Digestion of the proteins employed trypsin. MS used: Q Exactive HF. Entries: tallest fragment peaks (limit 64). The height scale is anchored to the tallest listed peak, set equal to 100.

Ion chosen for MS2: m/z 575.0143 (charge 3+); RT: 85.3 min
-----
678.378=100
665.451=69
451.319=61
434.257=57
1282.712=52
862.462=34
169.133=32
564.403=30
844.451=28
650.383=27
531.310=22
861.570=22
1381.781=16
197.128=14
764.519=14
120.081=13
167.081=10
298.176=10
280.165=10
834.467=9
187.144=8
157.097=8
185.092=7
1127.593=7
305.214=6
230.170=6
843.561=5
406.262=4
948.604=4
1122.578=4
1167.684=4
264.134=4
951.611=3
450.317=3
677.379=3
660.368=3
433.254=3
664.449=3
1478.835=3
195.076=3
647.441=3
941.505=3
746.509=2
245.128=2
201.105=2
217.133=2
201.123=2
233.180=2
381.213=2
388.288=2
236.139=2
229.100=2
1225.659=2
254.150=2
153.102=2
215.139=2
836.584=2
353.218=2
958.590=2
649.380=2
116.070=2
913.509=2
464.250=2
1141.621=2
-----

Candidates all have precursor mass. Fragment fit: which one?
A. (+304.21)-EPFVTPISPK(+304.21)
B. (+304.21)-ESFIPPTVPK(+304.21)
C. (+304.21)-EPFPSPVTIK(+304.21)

C, sequence (+304.21)-EPFPSPVTIK(+304.21).

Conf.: very high
Fragment assignments: 120.081 -> immonium F, 157.097 -> PS-CO internal, 167.081 -> PS-H2O internal, 169.133 -> PV-CO internal, 185.092 -> PS internal, 187.144 -> TI-CO internal, 197.128 -> PV internal, 201.123 -> VT internal, 215.139 -> TI internal, 217.133 -> PF-CO internal, 245.128 -> PF internal, 280.165 -> PVT-H2O internal, 298.176 -> PVT internal, 305.214 -> whole tag, 381.213 -> PSPV internal, 406.262 -> a1, 434.257 -> b1, 451.319 -> y1, 531.310 -> b2, 564.403 -> y2, 647.441 -> y3-H2O, 650.383 -> a3, 660.368 -> b3-H2O, 665.451 -> y3, 678.378 -> b3, 746.509 -> y4-H2O, 764.519 -> y4, 834.467 -> a5, 843.561 -> y5-H2O, 844.451 -> b5-H2O, 861.570 -> y5, 862.462 -> b5, 941.505 -> b6-H2O, 948.604 -> y6, 1141.621 -> b8-H2O